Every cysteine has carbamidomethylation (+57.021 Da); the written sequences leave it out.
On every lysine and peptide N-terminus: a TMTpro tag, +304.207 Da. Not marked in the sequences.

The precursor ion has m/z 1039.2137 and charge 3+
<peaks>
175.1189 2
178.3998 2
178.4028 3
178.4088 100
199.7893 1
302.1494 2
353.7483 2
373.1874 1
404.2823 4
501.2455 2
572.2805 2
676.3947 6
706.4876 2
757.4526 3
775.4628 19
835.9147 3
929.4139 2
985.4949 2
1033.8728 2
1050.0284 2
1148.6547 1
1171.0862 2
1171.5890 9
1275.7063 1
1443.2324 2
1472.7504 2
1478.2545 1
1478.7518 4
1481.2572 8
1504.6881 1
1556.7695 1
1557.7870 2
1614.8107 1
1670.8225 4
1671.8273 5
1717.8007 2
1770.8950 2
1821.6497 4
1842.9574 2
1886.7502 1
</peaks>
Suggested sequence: VGNTVPFGAGAAVGGGGGSSSSSEDVKR [0.90]
PTMs: only the fixed ones | Molecular formula: C119[13C]14H217N35[15N]4O46 | Calculated monoisotopic mass: 3114.6191 Da | Precursor mass error: +0.1 ppm | Intensity explained: 27% | Cleavages seen: 8 of 27 | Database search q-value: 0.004 | From protein: Insulin receptor substrate 1 (IRS1, P35568) | Protein's organism: Homo sapiens | Measured neutral mass: 3114.619 Da | Order not shown by the fragments: G2-T4, P6-A11, A12-V13, G16-D25, V26-K27
Peak labels: 175.1189: y1; 302.1494: PFG internal; 353.7483: y3^2+; 373.1874: PFGA internal; 404.2823: b1; 501.2455: PFGAGA internal; 676.3947: b4; 706.4876: y3; 757.4526: b5-H2O; 775.4628: b5; 835.9147: y15^2+; 1171.0862: y23^2+; 1275.7063: b11; 1556.7695: y13; 1670.8225: y15; 1671.8273: y15 M+1

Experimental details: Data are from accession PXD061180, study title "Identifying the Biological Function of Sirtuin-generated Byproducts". Material from Homo sapiens was analysed. The sample: strain: HCT116; material: cell lysate; extract: soluble fraction after 48-58 °C heat gradient; multiplexed treatments: water control, O-acetyl-ADP-ribose, ADP-ribose, nicotinamide, NAD, AMP (1 mM each). The peptides result from digestion with trypsin. Precursors were fragmented using HCD; instrument: Orbitrap Fusion Lumos.